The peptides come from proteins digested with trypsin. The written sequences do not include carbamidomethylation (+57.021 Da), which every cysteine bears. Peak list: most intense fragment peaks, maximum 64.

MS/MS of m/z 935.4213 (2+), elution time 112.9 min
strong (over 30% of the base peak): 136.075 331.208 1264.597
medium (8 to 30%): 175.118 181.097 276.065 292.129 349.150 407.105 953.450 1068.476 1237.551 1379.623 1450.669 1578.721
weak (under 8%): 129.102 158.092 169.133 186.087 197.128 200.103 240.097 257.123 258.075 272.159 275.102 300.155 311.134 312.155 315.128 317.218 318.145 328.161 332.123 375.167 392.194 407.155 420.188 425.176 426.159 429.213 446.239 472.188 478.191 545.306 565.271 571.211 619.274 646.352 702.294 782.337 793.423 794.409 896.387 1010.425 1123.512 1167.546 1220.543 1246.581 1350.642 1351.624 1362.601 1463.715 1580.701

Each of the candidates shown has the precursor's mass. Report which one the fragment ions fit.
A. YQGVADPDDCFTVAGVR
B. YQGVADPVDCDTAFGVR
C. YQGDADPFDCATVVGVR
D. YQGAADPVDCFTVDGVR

Answer: D
Count of matched b and y ions: 5 for A, 5 for B, 5 for C and 16 for D.

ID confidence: confident, 99%
Fragment assignments:
1264.597: y11
331.208: y3
136.075: Y immonium
953.450: y8
1068.476: y9
292.129: b2
349.150: b3
1578.721: y15
1379.623: y12
276.065: internal DC
175.118: y1
1450.669: y13
275.102: b2-17
646.352: y6
1167.546: y10
1246.581: y11-18
312.155: internal DPV
793.423: y7
169.133: internal PV-28
446.239: y4
332.123: b3-17
257.123: internal QGA
545.306: y5
429.213: y4-17
186.087: internal QG
200.103: internal GAA
420.188: b4
392.194: a4
158.092: y1-17
197.128: internal PV
328.161: internal QGAA
315.128: internal GAAD
472.188: internal PVDC
1362.601: y12-17